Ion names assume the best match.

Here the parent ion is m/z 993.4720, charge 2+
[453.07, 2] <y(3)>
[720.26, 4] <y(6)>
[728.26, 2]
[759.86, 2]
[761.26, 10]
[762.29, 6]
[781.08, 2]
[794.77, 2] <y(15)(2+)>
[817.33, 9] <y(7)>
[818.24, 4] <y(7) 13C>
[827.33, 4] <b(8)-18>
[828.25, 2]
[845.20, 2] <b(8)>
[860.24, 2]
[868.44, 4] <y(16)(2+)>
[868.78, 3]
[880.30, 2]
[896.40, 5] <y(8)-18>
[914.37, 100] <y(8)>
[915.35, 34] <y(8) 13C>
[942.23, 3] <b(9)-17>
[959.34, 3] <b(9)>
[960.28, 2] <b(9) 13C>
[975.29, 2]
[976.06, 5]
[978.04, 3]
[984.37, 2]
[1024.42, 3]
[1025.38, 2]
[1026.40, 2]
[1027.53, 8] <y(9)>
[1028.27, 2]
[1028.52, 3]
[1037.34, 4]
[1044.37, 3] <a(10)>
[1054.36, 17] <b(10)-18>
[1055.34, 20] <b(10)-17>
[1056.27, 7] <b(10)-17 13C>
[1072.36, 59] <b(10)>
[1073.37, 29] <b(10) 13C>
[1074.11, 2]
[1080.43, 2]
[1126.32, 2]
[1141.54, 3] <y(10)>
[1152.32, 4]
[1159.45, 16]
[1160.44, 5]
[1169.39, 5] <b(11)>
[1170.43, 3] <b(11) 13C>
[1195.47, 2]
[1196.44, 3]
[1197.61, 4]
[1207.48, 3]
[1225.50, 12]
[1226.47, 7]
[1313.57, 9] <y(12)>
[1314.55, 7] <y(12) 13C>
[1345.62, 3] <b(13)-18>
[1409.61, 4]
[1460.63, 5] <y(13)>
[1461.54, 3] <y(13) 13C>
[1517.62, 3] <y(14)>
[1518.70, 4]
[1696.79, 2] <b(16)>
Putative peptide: SYFAGFGDNLPPPGLYDR
Confidence: 99%
Monoisotopic mass: 1984.9319 Da; Intensity explained: 74%; Cleavages seen: 12 of 17

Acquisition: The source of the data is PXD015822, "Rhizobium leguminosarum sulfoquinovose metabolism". This sample is of Rhizobium cf. leguminosarum origin. Sample conditions: material: whole cell lysate; treatment: sulfoquinovose. Proteolysis: trypsin. Instrument: LTQ Orbitrap Elite, CID. Expect fragment mass errors of up to 0.5 m/z.